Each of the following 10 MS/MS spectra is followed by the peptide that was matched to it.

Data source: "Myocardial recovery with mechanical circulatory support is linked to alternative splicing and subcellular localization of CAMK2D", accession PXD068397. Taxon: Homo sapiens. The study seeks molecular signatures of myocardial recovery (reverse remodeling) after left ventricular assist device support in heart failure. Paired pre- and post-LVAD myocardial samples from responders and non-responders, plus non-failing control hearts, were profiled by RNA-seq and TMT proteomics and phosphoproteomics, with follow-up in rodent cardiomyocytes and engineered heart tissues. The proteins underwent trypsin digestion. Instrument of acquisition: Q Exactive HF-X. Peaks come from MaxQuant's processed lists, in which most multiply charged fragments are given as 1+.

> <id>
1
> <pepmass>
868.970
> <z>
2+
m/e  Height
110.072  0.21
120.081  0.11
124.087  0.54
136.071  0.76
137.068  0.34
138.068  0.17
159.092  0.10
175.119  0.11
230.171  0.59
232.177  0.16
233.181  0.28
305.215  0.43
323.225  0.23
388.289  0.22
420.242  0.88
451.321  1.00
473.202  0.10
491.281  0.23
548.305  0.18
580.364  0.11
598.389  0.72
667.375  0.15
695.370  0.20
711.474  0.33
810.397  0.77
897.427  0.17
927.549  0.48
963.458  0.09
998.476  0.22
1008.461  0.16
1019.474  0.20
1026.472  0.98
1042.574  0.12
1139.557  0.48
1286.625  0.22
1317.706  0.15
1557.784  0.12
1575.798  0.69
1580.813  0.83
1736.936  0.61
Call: [+304.2071]-DAGFDSEIFK[+304.2071], 99%
Peak labels: {"120.081": "immonium F", "305.215": "intact tag", "420.242": "b_1", "451.321": "y_1", "491.281": "b_2", "548.305": "b_3", "598.389": "y_2", "667.375": "a_4", "695.370": "b_4", "711.474": "y_3", "810.397": "b_5", "897.427": "b_6", "927.549": "y_5", "998.476": "a_7", "1008.461": "b_7-H2O", "1026.472": "b_7", "1042.574": "y_6", "1139.557": "b_8", "1286.625": "b_9", "1317.706": "y_9", "1736.936": "prec"}

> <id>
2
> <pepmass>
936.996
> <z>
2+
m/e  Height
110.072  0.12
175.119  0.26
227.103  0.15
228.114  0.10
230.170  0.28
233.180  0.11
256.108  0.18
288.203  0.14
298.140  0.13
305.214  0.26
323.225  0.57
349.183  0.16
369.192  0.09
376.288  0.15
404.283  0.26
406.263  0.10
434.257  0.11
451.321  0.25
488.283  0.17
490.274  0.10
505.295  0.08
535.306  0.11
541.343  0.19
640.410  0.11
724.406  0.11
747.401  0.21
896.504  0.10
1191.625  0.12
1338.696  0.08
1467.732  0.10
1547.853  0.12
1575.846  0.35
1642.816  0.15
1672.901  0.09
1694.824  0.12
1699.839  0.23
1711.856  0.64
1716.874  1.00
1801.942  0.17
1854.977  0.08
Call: [+304.2071]-TEFTLTEAVVESSR, 99%
Peak labels: {"175.119": "y_1", "305.214": "intact tag", "349.183": "y_3", "406.263": "b_1", "535.306": "b_2", "747.401": "y_7", "896.504": "b_5", "1191.625": "y_11", "1338.696": "y_12", "1467.732": "y_13"}

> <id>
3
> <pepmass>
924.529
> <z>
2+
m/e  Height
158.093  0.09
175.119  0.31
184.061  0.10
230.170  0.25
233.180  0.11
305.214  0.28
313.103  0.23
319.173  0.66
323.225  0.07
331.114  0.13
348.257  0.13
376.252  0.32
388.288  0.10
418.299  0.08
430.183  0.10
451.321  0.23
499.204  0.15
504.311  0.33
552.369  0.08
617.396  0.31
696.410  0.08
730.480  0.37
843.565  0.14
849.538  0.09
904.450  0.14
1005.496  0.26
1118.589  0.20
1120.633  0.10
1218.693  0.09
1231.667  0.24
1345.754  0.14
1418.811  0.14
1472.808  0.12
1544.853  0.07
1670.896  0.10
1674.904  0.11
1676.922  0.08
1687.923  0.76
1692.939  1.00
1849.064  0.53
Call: [+304.2071]-AQLLITGATLQDSGR, 99%
Peak labels: {"158.093": "y_1-NH3", "175.119": "y_1", "305.214": "intact tag", "319.173": "y_3", "348.257": "a_1", "376.252": "b_1", "504.311": "b_2", "617.396": "b_3", "730.480": "b_4", "843.565": "b_5", "904.450": "y_9", "1005.496": "y_10", "1118.589": "y_11", "1231.667": "y_12", "1472.808": "y_14"}

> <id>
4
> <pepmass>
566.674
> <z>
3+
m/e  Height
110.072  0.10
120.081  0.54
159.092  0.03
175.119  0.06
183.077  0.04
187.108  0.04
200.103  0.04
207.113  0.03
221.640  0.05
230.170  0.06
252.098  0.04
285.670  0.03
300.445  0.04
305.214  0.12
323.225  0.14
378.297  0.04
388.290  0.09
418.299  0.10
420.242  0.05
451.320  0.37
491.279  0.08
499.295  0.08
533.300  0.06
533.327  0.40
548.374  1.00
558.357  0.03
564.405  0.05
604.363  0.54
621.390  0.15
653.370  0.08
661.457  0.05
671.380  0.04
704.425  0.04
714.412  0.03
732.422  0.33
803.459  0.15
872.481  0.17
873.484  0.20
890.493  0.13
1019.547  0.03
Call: [+304.2071]-LDAQASFLPK[+304.2071], 99%
Peak labels: {"120.081": "immonium F", "200.103": "AQ internal", "305.214": "intact tag", "418.299": "b_1", "451.320": "y_1", "533.327": "b_2", "548.374": "y_2", "604.363": "b_3", "661.457": "y_3", "704.425": "a_4", "714.412": "b_4-H2O", "732.422": "b_4", "803.459": "b_5", "872.481": "b_6-H2O", "890.493": "b_6", "1019.547": "b_7-H2O"}

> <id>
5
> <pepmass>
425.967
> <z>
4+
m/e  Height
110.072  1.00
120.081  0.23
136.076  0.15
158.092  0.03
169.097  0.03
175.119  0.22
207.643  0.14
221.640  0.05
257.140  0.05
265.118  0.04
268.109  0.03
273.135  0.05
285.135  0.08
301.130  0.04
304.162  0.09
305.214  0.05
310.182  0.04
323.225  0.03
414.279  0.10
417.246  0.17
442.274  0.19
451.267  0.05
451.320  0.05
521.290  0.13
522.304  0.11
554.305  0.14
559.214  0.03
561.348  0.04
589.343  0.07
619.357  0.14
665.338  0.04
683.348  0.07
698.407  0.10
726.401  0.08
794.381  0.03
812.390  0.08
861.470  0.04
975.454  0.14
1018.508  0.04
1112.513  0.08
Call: [+304.2071]-HFHYEEHLER, 99%
Peak labels: {"110.072": "immonium H", "120.081": "immonium F", "136.076": "immonium Y", "158.092": "y_1-NH3", "175.119": "y_1", "221.640": "b_1++", "257.140": "FH-CO internal", "273.135": "HY-CO internal", "285.135": "FH internal", "301.130": "HY internal", "304.162": "y_2", "305.214": "intact tag", "414.279": "a_1", "417.246": "y_3", "442.274": "b_1", "554.305": "y_4", "559.214": "HYEE internal", "561.348": "a_2", "589.343": "b_2", "665.338": "y_5-H2O", "683.348": "y_5", "698.407": "a_3", "726.401": "b_3", "794.381": "y_6-H2O", "812.390": "y_6", "975.454": "y_7", "1018.508": "b_5", "1112.513": "y_8"}

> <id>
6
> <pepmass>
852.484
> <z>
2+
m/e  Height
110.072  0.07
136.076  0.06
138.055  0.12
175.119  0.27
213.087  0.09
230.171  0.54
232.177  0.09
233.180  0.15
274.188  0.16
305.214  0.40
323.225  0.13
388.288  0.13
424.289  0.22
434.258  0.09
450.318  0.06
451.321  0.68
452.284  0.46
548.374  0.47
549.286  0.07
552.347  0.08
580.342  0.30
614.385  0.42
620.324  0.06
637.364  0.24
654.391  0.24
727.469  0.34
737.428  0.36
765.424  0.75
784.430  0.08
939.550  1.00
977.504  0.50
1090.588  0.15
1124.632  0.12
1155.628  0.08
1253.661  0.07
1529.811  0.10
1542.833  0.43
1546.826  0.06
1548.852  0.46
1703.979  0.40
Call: [+304.2071]-FQGQPDIYK[+304.2071], 99%
Peak labels: {"136.076": "immonium Y", "213.087": "PD internal", "305.214": "intact tag", "424.289": "a_1", "451.321": "y_1", "452.284": "b_1", "552.347": "a_2", "580.342": "b_2", "614.385": "y_2", "637.364": "b_3", "727.469": "y_3", "737.428": "a_4", "765.424": "b_4", "939.550": "y_5", "977.504": "b_6", "1090.588": "b_7", "1124.632": "y_7", "1253.661": "b_8"}

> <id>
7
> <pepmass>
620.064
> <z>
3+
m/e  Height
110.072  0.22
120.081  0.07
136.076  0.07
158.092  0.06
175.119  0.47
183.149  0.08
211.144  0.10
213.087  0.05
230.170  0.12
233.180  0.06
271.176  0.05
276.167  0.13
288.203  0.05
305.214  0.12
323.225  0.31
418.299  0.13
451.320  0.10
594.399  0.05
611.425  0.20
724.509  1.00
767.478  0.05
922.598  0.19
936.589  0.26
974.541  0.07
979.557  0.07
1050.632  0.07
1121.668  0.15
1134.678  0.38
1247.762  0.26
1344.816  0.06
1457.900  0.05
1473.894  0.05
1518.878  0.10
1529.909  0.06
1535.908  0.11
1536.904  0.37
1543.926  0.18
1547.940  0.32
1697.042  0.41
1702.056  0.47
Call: [+304.2071]-K[+304.2071]ANPDLPILIR, 99%
Peak labels: {"158.092": "y_1-NH3", "175.119": "y_1", "183.149": "LP-CO internal", "211.144": "LP internal", "213.087": "PD internal", "271.176": "y_2-NH3", "288.203": "y_2", "305.214": "intact tag", "594.399": "y_5-NH3", "611.425": "y_5", "724.509": "y_6", "922.598": "b_3", "936.589": "y_8", "1050.632": "y_9", "1121.668": "y_10", "1134.678": "b_5", "1247.762": "b_6", "1344.816": "b_7", "1457.900": "b_8"}

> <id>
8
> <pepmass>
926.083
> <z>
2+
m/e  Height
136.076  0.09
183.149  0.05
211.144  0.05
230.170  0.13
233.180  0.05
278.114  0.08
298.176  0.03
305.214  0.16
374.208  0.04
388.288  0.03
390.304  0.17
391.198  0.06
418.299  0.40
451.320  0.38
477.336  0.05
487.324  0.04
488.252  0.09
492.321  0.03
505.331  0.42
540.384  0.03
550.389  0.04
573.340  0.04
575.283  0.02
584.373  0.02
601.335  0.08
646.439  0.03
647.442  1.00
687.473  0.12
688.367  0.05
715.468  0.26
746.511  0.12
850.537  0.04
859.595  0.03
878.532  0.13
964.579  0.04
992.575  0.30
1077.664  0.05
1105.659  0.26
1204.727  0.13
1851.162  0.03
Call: [+304.2071]-LSPIYNLVPVK[+304.2071], 99%
Peak labels: {"136.076": "immonium Y", "183.149": "PI-CO internal", "211.144": "PI internal", "278.114": "YN internal", "298.176": "SPI internal", "305.214": "intact tag", "374.208": "PIY internal", "390.304": "a_1", "391.198": "IYN internal", "418.299": "b_1", "451.320": "y_1", "477.336": "a_2", "487.324": "y_6++", "488.252": "PIYN internal", "505.331": "b_2", "550.389": "y_2", "584.373": "b_3-H2O", "601.335": "PIYNL internal", "647.442": "y_3", "687.473": "a_4", "715.468": "b_4", "746.511": "y_4", "850.537": "a_5", "859.595": "y_5", "878.532": "b_5", "964.579": "a_6", "992.575": "b_6", "1077.664": "a_7", "1105.659": "b_7", "1204.727": "b_8", "1851.162": "prec"}

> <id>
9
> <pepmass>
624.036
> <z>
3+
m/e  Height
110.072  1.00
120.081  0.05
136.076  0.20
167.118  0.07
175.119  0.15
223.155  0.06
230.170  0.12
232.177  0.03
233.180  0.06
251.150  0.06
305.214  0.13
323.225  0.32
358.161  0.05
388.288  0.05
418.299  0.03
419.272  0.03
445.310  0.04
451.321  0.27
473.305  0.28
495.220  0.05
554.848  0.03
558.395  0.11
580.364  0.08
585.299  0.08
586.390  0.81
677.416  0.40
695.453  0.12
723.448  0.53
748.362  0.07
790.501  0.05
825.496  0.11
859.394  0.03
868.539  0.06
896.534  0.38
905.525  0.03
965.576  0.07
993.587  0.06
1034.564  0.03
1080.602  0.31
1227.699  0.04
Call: [+304.2071]-PALHIEDLPEK[+304.2071], 99%
Peak labels: {"110.072": "immonium H", "223.155": "LH-CO internal", "251.150": "LH internal", "305.214": "intact tag", "358.161": "IED internal", "445.310": "a_2", "451.321": "y_1", "473.305": "b_2", "495.220": "HIED internal", "558.395": "a_3", "580.364": "y_2", "586.390": "b_3", "677.416": "y_3", "695.453": "a_4", "723.448": "b_4", "790.501": "y_4", "905.525": "y_5", "965.576": "b_6", "1034.564": "y_6", "1080.602": "b_7"}

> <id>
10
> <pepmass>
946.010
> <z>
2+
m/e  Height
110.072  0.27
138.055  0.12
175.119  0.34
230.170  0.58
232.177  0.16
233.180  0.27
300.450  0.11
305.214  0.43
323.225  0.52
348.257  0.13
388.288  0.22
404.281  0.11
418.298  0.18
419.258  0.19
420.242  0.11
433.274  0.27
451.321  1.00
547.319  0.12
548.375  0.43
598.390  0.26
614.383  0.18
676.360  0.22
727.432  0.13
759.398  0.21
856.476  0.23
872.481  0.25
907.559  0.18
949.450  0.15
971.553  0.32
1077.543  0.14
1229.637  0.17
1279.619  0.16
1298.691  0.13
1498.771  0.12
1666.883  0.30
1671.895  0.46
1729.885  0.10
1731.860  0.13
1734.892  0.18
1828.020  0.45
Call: [+304.2071]-QNEM[+15.9949]IVEEFK[+304.2071], 99%
Peak labels: {"305.214": "intact tag", "433.274": "b_1", "451.321": "y_1", "547.319": "b_2", "598.390": "y_2", "676.360": "b_3", "727.432": "y_3", "759.398": "b_4-CH4SO", "856.476": "y_4", "872.481": "b_5-CH4SO", "971.553": "b_6-CH4SO", "1229.637": "b_8-CH4SO"}